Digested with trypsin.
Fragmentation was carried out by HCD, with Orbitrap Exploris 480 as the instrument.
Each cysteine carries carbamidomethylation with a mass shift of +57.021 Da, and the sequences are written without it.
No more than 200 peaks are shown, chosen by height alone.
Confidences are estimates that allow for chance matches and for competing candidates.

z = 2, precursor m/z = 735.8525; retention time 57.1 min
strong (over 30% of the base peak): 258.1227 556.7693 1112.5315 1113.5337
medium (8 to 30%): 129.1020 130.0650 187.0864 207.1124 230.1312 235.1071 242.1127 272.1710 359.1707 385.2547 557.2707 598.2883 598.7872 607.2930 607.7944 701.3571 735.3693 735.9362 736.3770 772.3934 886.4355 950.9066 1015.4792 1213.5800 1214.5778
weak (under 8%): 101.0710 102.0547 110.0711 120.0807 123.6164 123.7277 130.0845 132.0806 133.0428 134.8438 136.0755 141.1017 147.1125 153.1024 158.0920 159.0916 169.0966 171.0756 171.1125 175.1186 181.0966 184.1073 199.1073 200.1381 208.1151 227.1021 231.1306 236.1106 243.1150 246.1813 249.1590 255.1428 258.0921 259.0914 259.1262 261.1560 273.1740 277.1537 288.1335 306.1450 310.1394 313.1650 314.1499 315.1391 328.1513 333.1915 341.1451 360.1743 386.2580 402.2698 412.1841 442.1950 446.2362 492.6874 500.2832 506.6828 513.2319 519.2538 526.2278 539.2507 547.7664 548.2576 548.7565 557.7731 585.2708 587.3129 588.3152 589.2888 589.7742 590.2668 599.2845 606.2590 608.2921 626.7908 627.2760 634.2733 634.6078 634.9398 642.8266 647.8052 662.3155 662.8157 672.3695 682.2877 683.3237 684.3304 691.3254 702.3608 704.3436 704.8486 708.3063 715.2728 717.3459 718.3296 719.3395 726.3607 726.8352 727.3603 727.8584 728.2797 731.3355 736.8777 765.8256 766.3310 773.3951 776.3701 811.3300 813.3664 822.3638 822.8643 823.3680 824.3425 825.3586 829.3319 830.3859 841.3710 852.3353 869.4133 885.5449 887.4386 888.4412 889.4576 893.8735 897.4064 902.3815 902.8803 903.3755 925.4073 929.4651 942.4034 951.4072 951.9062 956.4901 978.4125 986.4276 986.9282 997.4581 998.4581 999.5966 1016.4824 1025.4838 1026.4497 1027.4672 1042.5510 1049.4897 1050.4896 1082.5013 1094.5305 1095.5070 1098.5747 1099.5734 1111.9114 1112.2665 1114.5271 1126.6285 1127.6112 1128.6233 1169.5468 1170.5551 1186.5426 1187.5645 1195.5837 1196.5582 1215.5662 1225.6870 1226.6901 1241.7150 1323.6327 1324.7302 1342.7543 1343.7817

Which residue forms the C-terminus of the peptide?
Arginine [R].

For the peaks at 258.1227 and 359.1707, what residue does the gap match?
The gap equals 101.0480 and corresponds to threonine (T), which has a residue mass of 101.0477.

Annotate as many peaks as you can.
102.05 → Imm-E
158.09 → y1-NH3
159.09 → Imm-W
171.11 → int(TP-CO)
175.12 → y1
181.10 → int(TP-H2O)
199.11 → int(TP)
227.10 → int(PE)
230.13 → a2
255.14 → y2-NH3
258.12 → b2
259.13 → b2 iso1
272.17 → y2
273.17 → y2 iso1
288.13 → int(WT)
310.14 → int(TPE-H2O)
328.15 → int(TPE)
341.15 → int(PEN)
359.17 → b3
360.17 → b3 iso1
385.25 → y3
386.26 → y3 iso1
412.18 → int(PENA)
442.20 → int(TPEN)
500.28 → y4
526.23 → int(PENAN)
547.77 → y10-H2O 2+
548.26 → y10-NH3 2+
548.76 → y10-NH3 2+ iso1
556.77 → y10 2+
557.27 → a5
585.27 → b5
587.31 → y5
588.32 → y5 iso1
598.29 → y11-H2O 2+
598.79 → y11-H2O 2+ iso1
599.28 → y11-H2O 2+ iso2
607.29 → y11 2+
607.79 → y11 2+ iso1
608.29 → y11 2+ iso2
682.29 → b6-NH3
691.33 → y12-H2O 2+
701.36 → y6
702.36 → y6 iso1
772.39 → y7
773.40 → y7 iso1
869.41 → y8-NH3
886.44 → y8
887.44 → y8 iso1
888.44 → y8 iso2
998.46 → y9-NH3
1015.48 → y9
1016.48 → y9 iso1
1094.53 → y10-H2O
1095.51 → y10-NH3
1112.53 → y10
1113.53 → y10 iso1
1196.56 → y11-NH3
1213.58 → y11
1214.58 → y11 iso1

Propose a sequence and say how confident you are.
* AWTPENANSDIPR - 99%
Apparently also in the isolation window: AYAPCIDNDHCLGICGNQK, charge 3, m/z 735.99; its peaks: y1 147.11, b2 235.11, b3 306.15, y4 446.24, y7 776.37, y8 889.46, y9 1049.49, y10 1186.54